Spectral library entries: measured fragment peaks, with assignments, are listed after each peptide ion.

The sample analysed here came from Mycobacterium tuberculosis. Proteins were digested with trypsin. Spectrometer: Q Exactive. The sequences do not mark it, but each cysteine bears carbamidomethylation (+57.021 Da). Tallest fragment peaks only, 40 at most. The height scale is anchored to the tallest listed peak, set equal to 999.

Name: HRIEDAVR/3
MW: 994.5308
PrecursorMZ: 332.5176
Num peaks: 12
140.083 208
140.808 202
158.092 223 y1-NH3
175.118 796 y1
207.111 214
214.750 999
274.189 281 y2
277.142 237 b2-NH3
294.170 251 b2
301.953 220
345.226 408 y3
460.249 216 y4
Chance of being right: 99%

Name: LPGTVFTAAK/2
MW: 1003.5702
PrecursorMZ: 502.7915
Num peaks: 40
147.113 479 y1
155.081 323
158.092 225
169.133 225
171.113 413
173.091 245
175.118 993
183.149 248 a2
189.088 212
197.129 181
201.123 230 y2-NH3
214.085 227
214.112 808
215.139 270
217.083 311
218.151 346 y2
233.128 958
243.135 198
256.128 214
261.125 275
289.186 238 y3
299.061 418
417.256 181
516.312 245
518.307 183
537.310 220 y5
602.335 195
631.405 189
632.394 225
645.362 999
646.348 213
737.421 180 y7
786.453 183
794.441 565 y8
795.432 309
804.492 397
808.429 916
809.414 350
891.517 179
905.482 398
Chance of being right: 99%